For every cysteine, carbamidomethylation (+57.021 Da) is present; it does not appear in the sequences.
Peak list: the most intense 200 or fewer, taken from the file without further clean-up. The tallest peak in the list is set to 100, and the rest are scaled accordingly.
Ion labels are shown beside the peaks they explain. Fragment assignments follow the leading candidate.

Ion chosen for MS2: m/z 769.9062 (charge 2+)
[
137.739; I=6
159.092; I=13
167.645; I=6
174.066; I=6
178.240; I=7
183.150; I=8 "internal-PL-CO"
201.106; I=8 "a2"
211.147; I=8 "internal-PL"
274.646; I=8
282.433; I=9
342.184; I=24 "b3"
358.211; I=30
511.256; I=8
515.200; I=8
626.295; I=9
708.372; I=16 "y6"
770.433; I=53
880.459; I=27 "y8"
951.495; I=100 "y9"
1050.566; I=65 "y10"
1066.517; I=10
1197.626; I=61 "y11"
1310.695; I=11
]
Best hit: MPLFVAATPVYSSR (confidence 0.90)
Modifications: none
Elemental formula: C71H111N17O19S
Calculated mass: 1537.7963 Da
Share of listed intensity explained: 63%
Cleavages seen: 5 of 13
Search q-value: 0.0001

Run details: Species listed for the study: Spodoptera frugiperda and Trichoplusia ni. Experimental condition: strain: High Five; material: cells; extract: tryptic peptides, high pH reversed-phase prefractionated; method: MaxQuant Andromeda peak list, HCD FTMS. Protein digestion was performed with trypsin. Fragment peaks have been charge-reduced to 1+ wherever their charge could be determined.